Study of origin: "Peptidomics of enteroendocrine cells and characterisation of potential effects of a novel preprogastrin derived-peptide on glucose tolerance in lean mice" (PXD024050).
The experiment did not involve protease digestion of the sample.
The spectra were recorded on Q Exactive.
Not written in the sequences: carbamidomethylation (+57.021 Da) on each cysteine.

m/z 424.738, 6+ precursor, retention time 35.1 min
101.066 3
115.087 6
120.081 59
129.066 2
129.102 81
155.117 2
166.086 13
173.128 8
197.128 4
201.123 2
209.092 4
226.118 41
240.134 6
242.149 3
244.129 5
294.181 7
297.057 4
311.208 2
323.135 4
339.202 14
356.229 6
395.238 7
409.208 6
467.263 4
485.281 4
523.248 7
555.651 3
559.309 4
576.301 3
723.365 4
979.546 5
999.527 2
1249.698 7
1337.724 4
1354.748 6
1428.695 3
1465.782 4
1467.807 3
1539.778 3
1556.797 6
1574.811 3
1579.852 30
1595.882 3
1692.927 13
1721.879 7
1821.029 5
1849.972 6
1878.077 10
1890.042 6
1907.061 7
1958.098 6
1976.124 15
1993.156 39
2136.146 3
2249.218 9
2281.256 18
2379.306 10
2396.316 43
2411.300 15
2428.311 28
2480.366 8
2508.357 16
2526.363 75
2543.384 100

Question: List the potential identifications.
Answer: PQIQKVKSQEREQIKSLNDKF
Assignment confidence: 99%
Runners-up: -

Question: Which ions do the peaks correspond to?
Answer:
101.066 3 none
115.087 6 none
120.081 59 immonium F
129.066 2 none
129.102 81 none
155.117 2 none
166.086 13 y1
173.128 8 none
197.128 4 none
201.123 2 none
209.092 4 b2-NH3
226.118 41 b2
240.134 6 none
242.149 3 none
244.129 5 none
294.181 7 y2
297.057 4 none
311.208 2 a3
323.135 4 none
339.202 14 b3
356.229 6 int QKV
395.238 7 none
409.208 6 y3
467.263 4 b4
485.281 4 none
523.248 7 y4
555.651 3 none
559.309 4 none
576.301 3 none
723.365 4 y6
979.546 5 none
999.527 2 none
1249.698 7 none
1337.724 4 none
1354.748 6 none
1428.695 3 none
1465.782 4 none
1467.807 3 none
1539.778 3 none
1556.797 6 none
1574.811 3 none
1579.852 30 b13
1595.882 3 none
1692.927 13 b14
1721.879 7 y14
1821.029 5 b15
1849.972 6 y15
1878.077 10 none
1890.042 6 b16-H2O
1907.061 7 none
1958.098 6 none
1976.124 15 none
1993.156 39 none
2136.146 3 none
2249.218 9 none
2281.256 18 none
2379.306 10 none
2396.316 43 none
2411.300 15 none
2428.311 28 y20-H2O
2480.366 8 none
2508.357 16 none
2526.363 75 none
2543.384 100 p

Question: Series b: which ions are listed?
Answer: b2, b3, b4, b13, b14 and b15.

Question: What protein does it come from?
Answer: Keratin, type II cytoskeletal 1 (Krt1, P04104), residues 179 to 199.

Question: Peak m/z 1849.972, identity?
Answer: m/z 1849.972, ion y15, the last 15 residues (KSQEREQIKSLNDKF), charge 1+.